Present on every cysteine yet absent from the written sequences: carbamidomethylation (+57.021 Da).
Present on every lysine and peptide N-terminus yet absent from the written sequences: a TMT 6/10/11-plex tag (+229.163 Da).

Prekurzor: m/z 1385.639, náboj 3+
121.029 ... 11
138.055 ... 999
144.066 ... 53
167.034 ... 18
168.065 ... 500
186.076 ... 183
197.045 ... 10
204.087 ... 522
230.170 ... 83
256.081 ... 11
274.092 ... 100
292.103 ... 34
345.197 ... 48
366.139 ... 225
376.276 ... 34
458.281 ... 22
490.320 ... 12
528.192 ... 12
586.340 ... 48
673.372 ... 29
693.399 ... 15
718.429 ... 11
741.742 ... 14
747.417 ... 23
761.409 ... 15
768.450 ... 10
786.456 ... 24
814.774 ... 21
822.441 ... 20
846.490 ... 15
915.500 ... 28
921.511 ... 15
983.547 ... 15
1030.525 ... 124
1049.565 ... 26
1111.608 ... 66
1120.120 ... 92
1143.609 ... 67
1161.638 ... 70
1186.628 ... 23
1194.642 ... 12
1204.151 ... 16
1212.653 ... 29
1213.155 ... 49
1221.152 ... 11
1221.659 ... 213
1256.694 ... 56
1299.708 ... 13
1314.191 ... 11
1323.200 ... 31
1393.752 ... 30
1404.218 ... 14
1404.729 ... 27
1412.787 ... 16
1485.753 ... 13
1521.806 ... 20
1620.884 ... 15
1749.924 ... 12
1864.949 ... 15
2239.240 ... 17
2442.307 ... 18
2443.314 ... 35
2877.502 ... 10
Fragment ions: 376.28 y1 +K, 490.32 y2 +N, 718.43 y4 +VE, 846.49 y5 +Q, 983.55 y6 +H, 345.20 b1 +D, 458.28 b2 +L, 586.34 b3 +Q, 673.37 b4 +S, 786.46 b5 +L, 915.50 b6 +E, 1030.53 b7 +D, 1143.61 b8 +I, 1256.69 b9 +L, 1393.75 b10 +H, 1521.81 b11 +Q, 761.41 b11^2+, 1620.88 b12 +V, 1749.92 b13 +E, 768.45 b5-H2O, 138.06 HexNAc fragment oxonium, 144.07 HexNAc fragment oxonium, 168.07 HexNAc-2H2O oxonium, 186.08 HexNAc-H2O oxonium, 204.09 HexNAc oxonium, 274.09 NeuAc-H2O oxonium, 292.10 NeuAc oxonium, 366.14 HexHexNAc oxonium, 528.19 Hex2HexNAc oxonium, 814.77 Y1^3+, 1120.12 Y0^2+, 1221.66 Y1^2+, 1323.20 Y2^2+, 1404.22 Y3^2+, 2239.24 Y0, 2442.31 Y1, 230.17 whole tag, 1404.73 Y3^2+ isotope, 2443.31 Y1 isotope
Proposed peptide: DLQSLEDILHQVEN(HexNAc4Hex5NeuAc1)K selected as M+2
Certainty: 90%
Could also be: none close
Molecular formula: C165[13C]8H284N28[15N]2O85
Share of listed intensity explained: 88%
Bonds covered: 14 of 14
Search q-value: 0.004
Protein: Fibrinogen gamma chain (FGG, P02679)
Protein's organism: Homo sapiens
Neutral mass: 4153.895 Da (M+2 peak)
Residues whose order the peaks leave open: none

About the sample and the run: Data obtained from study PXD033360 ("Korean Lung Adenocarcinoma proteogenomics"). The sample was taken from Homo sapiens. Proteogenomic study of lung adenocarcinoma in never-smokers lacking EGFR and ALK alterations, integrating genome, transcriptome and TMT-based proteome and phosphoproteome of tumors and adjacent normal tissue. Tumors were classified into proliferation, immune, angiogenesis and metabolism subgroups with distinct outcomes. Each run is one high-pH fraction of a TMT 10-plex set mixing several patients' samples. The sample: material: lung tissue; clinical group: never-smoker lung adenocarcinoma without EGFR or ALK alteration; extract: tryptic peptides, high-pH reversed-phase fraction, global proteome; fraction: 12. Proteins were subjected to digestion with trypsin. Fragment spectra were generated by HCD and measured on Q Exactive.